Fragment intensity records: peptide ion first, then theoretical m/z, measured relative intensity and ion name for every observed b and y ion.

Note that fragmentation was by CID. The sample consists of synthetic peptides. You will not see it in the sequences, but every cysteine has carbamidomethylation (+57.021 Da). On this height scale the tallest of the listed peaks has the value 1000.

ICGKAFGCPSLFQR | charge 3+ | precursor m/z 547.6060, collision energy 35
175.119/7 (y1)
225.627/1 (y3++)
230.123/1 (b4++)
274.122/145 (b2)
282.169/7 (y4++)
303.178/35 (y2)
325.685/13 (y5++)
331.143/17 (b3)
367.686/15 (b7++)
374.211/958 (y6++)
447.702/496 (b8++)
450.246/315 (y3)
454.226/72 (y7++)
459.238/20 (b4)
482.737/34 (y8++)
496.228/24 (b9++)
530.276/131 (b5)
539.744/73 (b10++)
556.271/3 (y9++)
563.330/169 (y4)
596.286/37 (b11++)
650.362/154 (y5)
655.837/24 (y11++)
669.820/9 (b12++)
677.344/42 (b6)
684.348/984 (y12++)
733.850/18 (b13++)
734.365/48 (b7)
747.415/859 (y6)
764.363/1000 (y13++)
894.396/382 (b8)
907.445/6 (y7)
964.467/20 (y8)
991.449/1 (b9)
1078.481/11 (b10)
1111.535/2 (y9)
1182.572/5 (y10)
1191.565/1 (b11)
1338.633/1 (b12)

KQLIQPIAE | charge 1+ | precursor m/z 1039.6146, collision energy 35
332.182/6 (y3)
370.245/40 (b3)
429.234/243 (y4)
483.329/162 (b4)
557.293/200 (y5)
611.388/947 (b5)
670.377/27 (y6)
708.440/54 (b6)
783.461/54 (y7)
821.524/635 (b7)
892.561/1000 (b8)
911.520/130 (y8)

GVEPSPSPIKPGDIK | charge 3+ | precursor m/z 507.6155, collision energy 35
147.113/1 (y1)
157.097/115 (b2)
188.116/1 (y3++)
260.197/58 (y2)
265.153/4 (y5++)
286.140/172 (b3)
329.200/9 (y6++)
375.224/4 (y3)
383.193/2 (b4)
385.742/3 (y7++)
432.245/2 (y4)
434.269/17 (y8++)
470.225/4 (b5)
477.785/18 (y9++)
496.774/6 (b10++)
526.311/162 (y10++)
529.298/19 (y5)
545.301/1 (b11++)
567.277/1 (b6)
569.827/95 (y11++)
573.811/1 (b12++)
631.325/87 (b13++)
654.309/2 (b7)
657.393/1 (y6)
682.875/1000 (y13++)
687.867/4 (b14++)
751.362/1 (b8)
770.477/1 (y7)
864.446/2 (b9)
867.530/2 (y8)
954.562/1 (y9)
992.541/1 (b10)
1051.615/1 (y10)
1089.594/1 (b11)
1138.647/1 (y11)
1235.699/1 (y12)

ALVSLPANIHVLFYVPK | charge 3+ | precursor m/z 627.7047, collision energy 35
185.128/39 (b2)
244.166/14 (y2)
284.197/71 (b3)
327.186/4 (y5++)
343.234/7 (y3)
371.229/22 (b4)
433.263/11 (y7++)
484.313/143 (b5)
501.792/21 (y8++)
506.297/11 (y4)
558.332/14 (b11++)
558.334/14 (y9++)
581.366/17 (b6)
614.874/4 (b12++)
615.356/169 (y10++)
650.874/12 (y11++)
652.403/3 (b7)
653.366/10 (y5)
699.401/1000 (y12++)
755.943/182 (y13++)
766.446/10 (b8)
766.450/10 (y6)
799.459/967 (y14++)
819.474/20 (b15++)
848.993/950 (y15++)
865.518/3 (y7)
868.001/34 (b16++)
879.530/2 (b9)
905.535/5 (y16++)
1002.577/7 (y8)
1115.657/1 (b11)
1115.661/1 (y9)
1397.794/1 (y12)

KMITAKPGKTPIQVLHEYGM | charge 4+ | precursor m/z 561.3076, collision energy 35
150.058/1 (y1)
187.117/4 (b3++)
207.080/42 (y2)
225.140/5 (b6+++)
257.491/2 (b7+++)
260.143/10 (b2)
273.159/1 (b5++)
319.197/4 (b9+++)
337.207/20 (b6++)
352.879/9 (b10+++)
370.143/52 (y3)
373.227/24 (b3)
375.168/12 (y6++)
385.230/12 (b11+++)
414.244/24 (b8++)
422.925/72 (b12+++)
465.611/34 (b13+++)
472.583/26 (y12+++)
474.274/64 (b4)
478.292/55 (b9++)
488.731/27 (y8++)
491.590/17 (y13+++)
498.634/87 (b14+++)
499.186/56 (y4)
523.941/1000 (y14+++)
528.815/95 (b10++)
536.329/56 (b15+++)
545.273/175 (y9++)
545.312/175 (b5)
577.342/19 (b11++)
582.015/163 (b16+++)
590.319/8 (y16+++)
593.800/34 (y10++)
624.001/56 (y17+++)
625.029/487 (b17+++)
633.884/26 (b12++)
636.245/66 (y5)
644.324/20 (y11++)
661.696/148 (y18+++)
673.407/183 (b6)
679.384/130 (b18+++)
698.391/227 (b19+++)
705.376/491 (y19+++)
708.371/21 (y12++)
736.882/43 (y13++)
747.447/34 (b14++)
749.329/96 (y6)
770.459/17 (b7)
785.408/598 (y14++)
803.989/38 (b15++)
827.481/20 (b8)
848.397/76 (y7)
849.456/43 (y15++)
872.519/42 (b16++)
935.498/25 (y17++)
955.576/41 (b9)
976.456/35 (y8)
1018.572/1 (b18++)
1047.082/2 (b19++)
1056.623/2 (b10)
1089.540/3 (y9)
1153.676/1 (b11)
1186.593/7 (y10)
1266.760/1 (b12)
1287.640/4 (y11)
1472.757/1 (y13)
1493.887/1 (b14)
1569.809/1 (y14)

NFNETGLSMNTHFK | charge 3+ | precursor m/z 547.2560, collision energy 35
216.124/6 (y3++)
262.119/84 (b2)
266.648/2 (y4++)
294.181/15 (y2)
323.669/1 (y5++)
376.162/10 (b3)
389.189/27 (y6++)
431.240/9 (y3)
432.705/40 (y7++)
489.247/32 (y8++)
505.204/38 (b4)
517.758/67 (y9++)
532.288/19 (y4)
568.282/67 (y10++)
606.252/9 (b5)
632.803/146 (y11++)
646.331/23 (y5)
663.273/11 (b6)
673.793/18 (b12++)
689.825/1000 (y12++)
747.328/5 (b13++)
763.359/88 (y13++)
776.357/8 (b7)
777.371/17 (y6)
863.389/4 (b8)
864.403/22 (y7)
977.487/2 (y8)
994.430/1 (b9)
1034.509/7 (y9)
1135.556/6 (y10)

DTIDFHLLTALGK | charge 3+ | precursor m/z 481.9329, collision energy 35
147.113/1 (y1)
159.113/1 (y3++)
194.631/1 (y4++)
204.134/4 (y2)
217.082/99 (b2)
245.155/4 (y5++)
317.218/6 (y3)
330.166/13 (b3)
358.239/6 (y7++)
365.164/3 (b6++)
388.255/11 (y4)
421.706/7 (b7++)
426.769/87 (y8++)
445.193/67 (b4)
478.248/1 (b8++)
489.303/48 (y5)
500.303/225 (y9++)
528.772/5 (b9++)
557.816/693 (y10++)
564.290/3 (b10++)
592.261/5 (b5)
602.387/28 (y6)
614.358/1000 (y11++)
620.832/2 (b11++)
649.343/4 (b12++)
664.882/9 (y12++)
715.471/16 (y7)
729.320/2 (b6)
842.404/4 (b7)
852.530/1 (y8)
955.488/1 (b8)
999.599/1 (y9)
1056.536/1 (b9)
1127.573/1 (b10)

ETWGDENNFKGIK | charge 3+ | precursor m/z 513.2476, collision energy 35
147.113/2 (y1)
159.113/80 (y3++)
223.160/5 (y4++)
231.098/17 (b2)
260.197/1 (y2)
296.694/7 (y5++)
317.218/7 (y3)
353.716/29 (y6++)
410.737/126 (y7++)
417.177/6 (b3)
445.313/5 (y4)
474.198/5 (b4)
475.259/491 (y8++)
532.772/249 (y9++)
561.283/1000 (y10++)
589.225/6 (b5)
592.382/3 (y5)
639.773/12 (b11++)
654.323/406 (y11++)
696.315/6 (b12++)
704.846/13 (y12++)
706.425/2 (y6)
718.268/2 (b6)
820.468/4 (y7)
832.311/1 (b7)
946.354/1 (b8)
949.510/1 (y8)
1064.537/1 (y9)
1278.539/1 (b11)

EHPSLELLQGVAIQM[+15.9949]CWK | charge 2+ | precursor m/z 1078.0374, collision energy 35
333.192/21 (y2)
364.162/6 (b3)
451.194/20 (b4)
493.223/66 (y3)
524.277/13 (b9++)
552.788/11 (b10++)
564.278/19 (b5)
602.322/10 (b11++)
618.797/7 (y10++)
640.258/116 (y4)
675.339/102 (y11++)
693.320/77 (b6)
694.383/101 (b13++)
731.881/9 (y12++)
758.412/10 (b14++)
768.317/333 (y5)
796.402/30 (y13++)
806.404/85 (b7)
881.401/193 (y6)
896.460/31 (y15++)
919.488/206 (b8)
952.438/498 (y7)
1004.985/117 (b17++)
1013.516/135 (y17++)
1047.547/1000 (b9)
1051.506/131 (y8)
1104.568/56 (b10)
1108.528/475 (y9)
1203.637/198 (b11)
1236.586/186 (y10)
1274.674/98 (b12)
1349.670/124 (y11)
1387.758/149 (b13)
1462.755/110 (y12)
1515.817/47 (b14)
1591.797/46 (y13)
1662.852/9 (b15)
1704.881/22 (y14)
1791.913/6 (y15)
1822.883/5 (b16)
1888.966/83 (y16)

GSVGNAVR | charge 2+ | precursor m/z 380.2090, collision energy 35
145.061/50 (b2)
175.119/208 (y1)
230.137/10 (y4++)
244.129/78 (b3)
274.187/156 (y2)
301.151/91 (b4)
308.182/820 (y6++)
345.224/156 (y3)
351.698/443 (y7++)
415.194/34 (b5)
459.267/219 (y4)
486.231/25 (b6)
516.289/1000 (y5)
585.299/52 (b7)
615.357/214 (y6)
702.389/20 (y7)

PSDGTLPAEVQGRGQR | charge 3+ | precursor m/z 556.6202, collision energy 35
175.119/3 (y1)
185.092/31 (b2)
287.164/2 (y5++)
300.119/48 (b3)
303.178/2 (y2)
351.194/5 (y6++)
357.140/19 (b4)
360.199/7 (y3)
400.728/56 (y7++)
458.188/23 (b5)
465.249/9 (y8++)
500.768/11 (y9++)
516.300/4 (y4)
549.294/493 (y10++)
571.272/33 (b6)
573.322/4 (y5)
605.836/282 (y11++)
656.360/157 (y12++)
668.325/8 (b7)
684.871/505 (y13++)
701.380/2 (y6)
739.362/5 (b8)
742.384/1000 (y14++)
747.371/24 (b15++)
785.900/833 (y15++)
800.449/5 (y7)
868.405/14 (b9)
967.473/2 (b10)
1000.528/1 (y9)
1095.532/1 (b11)
1097.581/1 (y10)

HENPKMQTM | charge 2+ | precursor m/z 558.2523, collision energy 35
251.106/186 (y2)
267.109/697 (b2)
303.653/3 (b5++)
368.180/11 (y6++)
369.174/9 (b6++)
379.165/66 (y3)
381.152/313 (b3)
425.202/30 (y7++)
433.203/123 (b7++)
478.204/77 (b4)
483.727/316 (b8++)
510.205/118 (y4)
606.299/221 (b5)
638.300/140 (y5)
735.353/701 (y6)
737.340/77 (b6)
849.396/1000 (y7)
865.398/317 (b7)
966.446/26 (b8)
978.438/331 (y8)

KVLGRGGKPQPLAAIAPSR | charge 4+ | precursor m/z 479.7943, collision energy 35
171.131/2 (b3++)
175.119/62 (y1)
180.106/81 (y3++)
185.464/52 (b5+++)
215.624/91 (y4++)
223.478/3 (b7+++)
228.171/17 (b2)
262.151/59 (y2)
266.177/6 (b8+++)
272.166/44 (y5++)
277.692/17 (b5++)
306.203/8 (b6++)
307.685/27 (y6++)
334.714/15 (b7++)
341.214/30 (b10+++)
341.255/30 (b3)
343.203/81 (y7++)
359.204/853 (y3)
373.565/64 (b11+++)
398.276/35 (b4)
399.745/45 (y8++)
411.259/731 (b12+++)
416.919/12 (y12+++)
430.241/798 (y4)
434.938/466 (b13+++)
447.288/109 (b9++)
448.272/189 (y9++)
458.617/1000 (b14+++)
496.312/326 (b15+++)
511.317/107 (b10++)
512.301/64 (y10++)
519.991/290 (b16+++)
543.325/344 (y5)
552.342/96 (b17+++)
554.377/23 (b5)
559.843/601 (b11++)
563.669/291 (y17+++)
581.353/24 (b18+++)
611.399/34 (b6)
614.362/301 (y6)
616.385/133 (b12++)
651.904/213 (b13++)
653.385/63 (y13++)
668.420/25 (b7)
685.399/460 (y7)
687.422/729 (b14++)
743.964/364 (b15++)
779.483/119 (b16++)
788.458/5 (y16++)
796.515/6 (b8)
798.483/27 (y8)
871.525/1 (b18++)
893.568/5 (b9)
894.534/2 (y18++)
895.536/26 (y9)
1023.595/2 (y10)
1118.679/1 (b11)
1231.763/1 (b12)
1305.764/1 (y13)
1373.838/1 (b14)

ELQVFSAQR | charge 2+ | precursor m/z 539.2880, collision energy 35
175.119/32 (y1)
243.134/28 (b2)
303.178/88 (y2)
304.661/16 (y5++)
354.195/57 (y6++)
371.193/94 (b3)
374.215/164 (y3)
418.225/151 (y7++)
461.247/636 (y4)
470.261/119 (b4)
474.767/10 (y8++)
608.315/1000 (y5)
617.329/98 (b5)
704.361/42 (b6)
707.383/352 (y6)
775.398/18 (b7)
835.442/124 (y7)
903.457/29 (b8)
948.526/1 (y8)